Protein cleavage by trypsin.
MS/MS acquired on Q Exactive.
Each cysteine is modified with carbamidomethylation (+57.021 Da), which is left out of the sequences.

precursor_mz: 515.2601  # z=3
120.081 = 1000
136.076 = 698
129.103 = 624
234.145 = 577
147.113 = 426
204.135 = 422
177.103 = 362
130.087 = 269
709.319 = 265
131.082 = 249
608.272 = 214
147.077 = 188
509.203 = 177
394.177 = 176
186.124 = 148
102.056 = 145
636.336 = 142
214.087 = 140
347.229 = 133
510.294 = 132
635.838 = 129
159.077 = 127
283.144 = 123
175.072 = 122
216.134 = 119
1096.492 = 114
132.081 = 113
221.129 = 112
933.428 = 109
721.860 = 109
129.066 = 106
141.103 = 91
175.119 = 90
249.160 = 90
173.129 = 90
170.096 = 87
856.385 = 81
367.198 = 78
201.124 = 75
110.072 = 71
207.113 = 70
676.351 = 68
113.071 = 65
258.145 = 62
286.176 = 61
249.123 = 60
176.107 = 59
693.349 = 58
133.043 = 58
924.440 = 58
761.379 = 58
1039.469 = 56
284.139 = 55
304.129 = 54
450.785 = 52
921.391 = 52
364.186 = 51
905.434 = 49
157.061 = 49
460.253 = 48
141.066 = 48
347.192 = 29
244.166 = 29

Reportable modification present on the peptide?
The answer is no.

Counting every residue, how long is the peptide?
Number of residues: 14.

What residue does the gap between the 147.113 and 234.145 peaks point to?
The interval measures 87.032 and matches serine (S), residue mass 87.032.

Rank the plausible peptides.
TGDTRESSSIYISK
How sure: almost certain
Not ruled out: none

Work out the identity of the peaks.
[(136.076, "immonium Y"), (129.103, "y1-H2O"), (234.145, "y2"), (147.113, "y1"), (130.087, "y1-NH3"), (131.082, "a2"), (102.056, "immonium E"), (636.336, "y11++ isotope"), (347.229, "y3"), (510.294, "y4"), (635.838, "y11++"), (159.077, "b2"), (216.134, "y2-H2O"), (721.860, "y13++"), (693.349, "y12++"), (921.391, "b9"), (364.186, "internal SIY"), (141.066, "b2-H2O"), (347.192, "y6-NH3++")]

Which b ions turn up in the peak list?
b2 and b9.

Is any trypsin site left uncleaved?
Cleavage was missed after R5, for a total of 1.

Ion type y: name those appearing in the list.
y1, y2, y3, y4, y11, y12 and y13.